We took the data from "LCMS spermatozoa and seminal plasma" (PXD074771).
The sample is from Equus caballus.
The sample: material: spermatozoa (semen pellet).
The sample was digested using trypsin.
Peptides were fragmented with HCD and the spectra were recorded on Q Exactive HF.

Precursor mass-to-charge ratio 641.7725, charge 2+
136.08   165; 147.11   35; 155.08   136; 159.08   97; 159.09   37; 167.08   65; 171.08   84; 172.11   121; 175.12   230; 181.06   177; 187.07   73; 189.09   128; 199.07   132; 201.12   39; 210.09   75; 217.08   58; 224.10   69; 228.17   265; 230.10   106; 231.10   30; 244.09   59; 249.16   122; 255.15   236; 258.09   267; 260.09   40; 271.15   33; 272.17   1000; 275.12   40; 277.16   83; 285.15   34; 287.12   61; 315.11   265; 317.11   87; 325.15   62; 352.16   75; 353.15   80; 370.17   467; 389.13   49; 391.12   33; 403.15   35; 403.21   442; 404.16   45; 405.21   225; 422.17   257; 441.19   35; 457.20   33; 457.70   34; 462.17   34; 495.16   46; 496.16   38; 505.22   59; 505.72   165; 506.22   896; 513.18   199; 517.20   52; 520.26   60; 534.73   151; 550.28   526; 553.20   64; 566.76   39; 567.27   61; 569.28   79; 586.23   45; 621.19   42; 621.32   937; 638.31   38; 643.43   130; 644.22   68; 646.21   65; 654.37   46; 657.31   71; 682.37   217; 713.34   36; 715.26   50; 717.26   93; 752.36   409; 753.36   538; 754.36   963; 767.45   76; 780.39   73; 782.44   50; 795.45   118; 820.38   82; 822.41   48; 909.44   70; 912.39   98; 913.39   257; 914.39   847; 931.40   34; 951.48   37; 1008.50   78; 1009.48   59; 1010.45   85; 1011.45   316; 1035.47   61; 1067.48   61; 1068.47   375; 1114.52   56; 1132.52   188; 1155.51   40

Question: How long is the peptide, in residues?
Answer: The peptide is 11 residues long.

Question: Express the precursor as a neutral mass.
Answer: 1281.530 Da, found by subtracting 1.00728 from the m/z and multiplying the difference by 2.

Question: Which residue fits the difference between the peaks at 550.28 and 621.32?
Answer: Here the gap is 71.04, a match for alanine (A) with its residue mass of 71.04.

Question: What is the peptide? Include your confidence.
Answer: ESGPC[Carbamidomethyl]MAFMPR [99%]

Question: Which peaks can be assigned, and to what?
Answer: y1 = 175.12, a2 = 189.09, b2-H2O = 199.07, b2 = 217.08, y2-NH3 = 255.15, y2 = 272.17, int GPC[Carbamidomethyl] = 315.11, int PC[Carbamidomethyl]M = 389.13, y3 = 403.21, y8++ = 505.22, b5-H2O = 513.18, y4 = 550.28, y5 = 621.32, b6-H2O = 644.22, b7-H2O = 715.26, y6 = 752.36, y7 = 912.39

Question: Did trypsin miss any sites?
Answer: None were missed.

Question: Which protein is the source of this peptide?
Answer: Eppin (A0A3Q2L4H4), residues 240 to 250 (not unique: other genes encoding it, 1).

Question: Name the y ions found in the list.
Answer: y1, y2, y3, y4, y5, y6, y7 and y8.

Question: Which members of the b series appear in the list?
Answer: b2.